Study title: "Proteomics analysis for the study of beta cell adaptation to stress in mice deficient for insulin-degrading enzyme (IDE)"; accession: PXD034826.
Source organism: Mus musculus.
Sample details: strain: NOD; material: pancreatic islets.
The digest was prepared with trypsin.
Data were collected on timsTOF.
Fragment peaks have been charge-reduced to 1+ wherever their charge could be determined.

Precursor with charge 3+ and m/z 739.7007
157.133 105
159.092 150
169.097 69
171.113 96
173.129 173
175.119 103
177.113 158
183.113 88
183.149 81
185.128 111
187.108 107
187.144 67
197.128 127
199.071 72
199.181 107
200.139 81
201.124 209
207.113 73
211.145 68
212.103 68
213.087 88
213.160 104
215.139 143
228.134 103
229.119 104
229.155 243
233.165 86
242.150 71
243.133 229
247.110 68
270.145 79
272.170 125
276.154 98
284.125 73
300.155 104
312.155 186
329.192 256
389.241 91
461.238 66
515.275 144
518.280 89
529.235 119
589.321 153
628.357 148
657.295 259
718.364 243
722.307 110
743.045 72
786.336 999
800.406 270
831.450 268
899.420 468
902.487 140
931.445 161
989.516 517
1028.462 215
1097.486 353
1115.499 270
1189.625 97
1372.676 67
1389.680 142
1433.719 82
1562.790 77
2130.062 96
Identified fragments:
* 786.336 = b6
* 989.516 = y9
* 899.420 = b7
* 1097.486 = b9-H2O
* 1115.499 = b9
* 831.450 = y7
* 657.295 = b5
* 718.364 = y6
* 243.133 = int(EL)
* 1028.462 = b8
* 201.124 = int(SL)
* 173.129 = int(SL-CO)
* 589.321 = y5
* 215.139 = int(EL-CO)
* 902.487 = y8
* 529.235 = b4
* 185.128 = int(AI)
* 157.133 = int(AI-CO)
* 276.154 = y2
* 1189.625 = y11
* 389.241 = y3
* 518.280 = y4
* 183.113 = int(SL-H2O)
Candidates, best first:
1) (cam)-RAEDQELESLSAIEAELEK (weak)
2) RAED(cam)QELESLSAIEAELEK (very weak)
3) RAE(cam)DQELESLSAIEAELEK (very weak)
Positional isomers that this scan does not fully resolve.
Measured neutral mass: 2216.080 Da